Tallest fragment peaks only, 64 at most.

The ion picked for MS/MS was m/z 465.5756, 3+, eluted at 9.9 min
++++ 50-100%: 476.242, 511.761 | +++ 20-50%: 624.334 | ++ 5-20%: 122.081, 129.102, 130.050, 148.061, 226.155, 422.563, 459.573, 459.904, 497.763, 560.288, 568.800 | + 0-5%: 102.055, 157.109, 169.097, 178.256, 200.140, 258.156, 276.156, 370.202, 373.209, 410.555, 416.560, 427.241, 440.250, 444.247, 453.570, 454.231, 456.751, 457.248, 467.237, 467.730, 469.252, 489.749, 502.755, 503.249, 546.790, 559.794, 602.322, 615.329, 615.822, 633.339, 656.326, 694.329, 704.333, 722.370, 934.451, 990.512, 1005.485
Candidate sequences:
1. RTPNNRPDAPKE (prob. 99%)
Modified residues: none; Calculated monoisotopic mass: 1393.7062 Da; Precursor mass error: -0.9 ppm; Share of listed intensity explained: 79%; Cleavages seen: 7 of 11; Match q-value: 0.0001
Peak annotations:
* 102.055 = Imm-E
* 130.050 = y1-H2O
* 148.061 = y1
* 169.097 = int AP
* 226.155 = int PK
* 258.156 = b2
* 276.156 = y2
* 370.202 = b6++
* 373.209 = y3
* 444.247 = y4
* 459.573 = precursor-H2O+++
* 459.904 = precursor-NH3+++
* 467.237 = b8-H2O++
* 467.730 = b8-NH3++
* 469.252 = b4
* 476.242 = b8++
* 502.755 = b9-H2O++
* 503.249 = b9-NH3++
* 511.761 = b9++
* 560.288 = b10++
* 615.329 = b11-H2O++
* 615.822 = b11-NH3++
* 624.334 = b11++
* 656.326 = y6
* 694.329 = int PNNRPD
* 722.370 = b6-NH3
* 934.451 = b8-NH3
* 1005.485 = b9-NH3

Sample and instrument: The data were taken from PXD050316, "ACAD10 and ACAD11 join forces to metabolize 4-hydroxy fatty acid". Derived from Homo sapiens. The sample: material: cell lysate affinity pull-down; extract: anti-HA pull-down. The protein sample was treated with Glu-C for digestion. The peptide ions were fragmented by HCD; the mass spectrometer was Orbitrap Fusion Lumos.